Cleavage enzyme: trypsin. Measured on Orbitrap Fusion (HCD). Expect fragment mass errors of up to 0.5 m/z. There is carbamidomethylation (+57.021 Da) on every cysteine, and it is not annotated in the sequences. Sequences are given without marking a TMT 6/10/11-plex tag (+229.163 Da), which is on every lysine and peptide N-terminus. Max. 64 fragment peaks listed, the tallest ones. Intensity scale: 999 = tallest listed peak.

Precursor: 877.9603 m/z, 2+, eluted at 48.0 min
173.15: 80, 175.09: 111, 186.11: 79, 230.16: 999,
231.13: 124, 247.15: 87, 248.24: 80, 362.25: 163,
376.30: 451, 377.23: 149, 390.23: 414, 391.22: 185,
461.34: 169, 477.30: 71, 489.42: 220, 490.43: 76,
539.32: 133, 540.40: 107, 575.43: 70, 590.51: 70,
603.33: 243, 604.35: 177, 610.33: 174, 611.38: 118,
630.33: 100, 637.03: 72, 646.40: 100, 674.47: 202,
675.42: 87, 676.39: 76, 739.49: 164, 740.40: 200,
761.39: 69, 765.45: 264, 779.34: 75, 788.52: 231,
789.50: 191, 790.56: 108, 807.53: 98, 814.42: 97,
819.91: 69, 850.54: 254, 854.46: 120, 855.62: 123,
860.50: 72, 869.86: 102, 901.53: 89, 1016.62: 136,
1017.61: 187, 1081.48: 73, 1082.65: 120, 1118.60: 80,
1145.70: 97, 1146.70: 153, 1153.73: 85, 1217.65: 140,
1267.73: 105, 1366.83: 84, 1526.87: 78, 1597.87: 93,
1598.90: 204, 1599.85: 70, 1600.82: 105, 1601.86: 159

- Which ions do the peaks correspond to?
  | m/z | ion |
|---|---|
| 376.30 | y1 |
| 539.32 | y2 |
| 610.33 | y3 |
| 739.49 | y4 |
| 854.46 | y5 |
| 1081.48 | y7 |
| 390.23 | b1 |
| 489.42 | b2 |
| 603.33 | b3 |
| 674.47 | b4 |
| 788.52 | b5 |
| 901.53 | b6 |
| 1016.62 | b7 |
| 1145.70 | b8 |
| 362.25 | a1 |
| 461.34 | a2 |
| 575.43 | a3 |
| 646.40 | a4 |
| 377.23 | y1 iso1 |
| 490.43 | b2 iso1 |
| 675.42 | b4 iso1 |

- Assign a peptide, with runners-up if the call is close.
  CVNANIDEAYK [0.99]

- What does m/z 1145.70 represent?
  m/z 1145.70 = b8; the first 8 residues (CVNANIDE), charge 1+.